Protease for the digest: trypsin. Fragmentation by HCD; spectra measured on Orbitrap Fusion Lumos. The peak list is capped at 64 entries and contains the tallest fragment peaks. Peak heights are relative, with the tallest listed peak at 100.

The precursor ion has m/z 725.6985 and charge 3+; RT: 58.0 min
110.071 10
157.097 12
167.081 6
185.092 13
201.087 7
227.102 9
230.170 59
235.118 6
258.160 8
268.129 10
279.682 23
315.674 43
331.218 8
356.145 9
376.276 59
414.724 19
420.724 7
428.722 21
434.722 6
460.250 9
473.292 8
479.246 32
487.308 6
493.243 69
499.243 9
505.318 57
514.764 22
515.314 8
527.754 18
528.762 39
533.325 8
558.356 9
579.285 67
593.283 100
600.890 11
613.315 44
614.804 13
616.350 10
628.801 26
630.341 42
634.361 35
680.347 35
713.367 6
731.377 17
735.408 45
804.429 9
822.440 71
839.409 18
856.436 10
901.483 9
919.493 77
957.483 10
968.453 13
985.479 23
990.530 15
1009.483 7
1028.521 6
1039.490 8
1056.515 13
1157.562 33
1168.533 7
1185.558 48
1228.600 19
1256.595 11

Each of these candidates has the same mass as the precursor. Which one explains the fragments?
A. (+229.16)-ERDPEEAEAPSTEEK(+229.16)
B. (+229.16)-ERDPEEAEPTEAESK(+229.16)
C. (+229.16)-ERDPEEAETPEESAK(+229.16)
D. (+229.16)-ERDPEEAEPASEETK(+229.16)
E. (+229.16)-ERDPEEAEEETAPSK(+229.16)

A, sequence (+229.16)-ERDPEEAEAPSTEEK(+229.16). Matching b and y ions: 22 for A, 14 for B, 14 for C, 16 for D and 14 for E.

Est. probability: 0.98
Identified fragments: PS-CO internal = 157.097, PS-H2O internal = 167.081, PS internal = 185.092, EA internal = 201.087, PE internal = 227.102, cleaved tag = 230.170, b2++ = 258.160, b3++ = 315.674, a1 = 331.218, PEE internal = 356.145, y1 = 376.276, b5++ = 428.722, y6++ = 460.250, y2-H2O = 487.308, b6++ = 493.243, y2 = 505.318, b2 = 515.314, b7++ = 528.762, b8++ = 593.283, b3-NH3 = 613.315, y3-H2O = 616.350, b9++ = 628.801, b3 = 630.341, y3 = 634.361, y4 = 735.408, y5-H2O = 804.429, y5 = 822.440, b5-NH3 = 839.409, b5 = 856.436, y6-H2O = 901.483, y6 = 919.493, a6 = 957.483, b6-NH3 = 968.453, b6 = 985.479, y7 = 990.530, a7 = 1028.521, b7-NH3 = 1039.490, b7 = 1056.515, a8 = 1157.562, b8-NH3 = 1168.533, b8 = 1185.558, a9 = 1228.600, b9 = 1256.595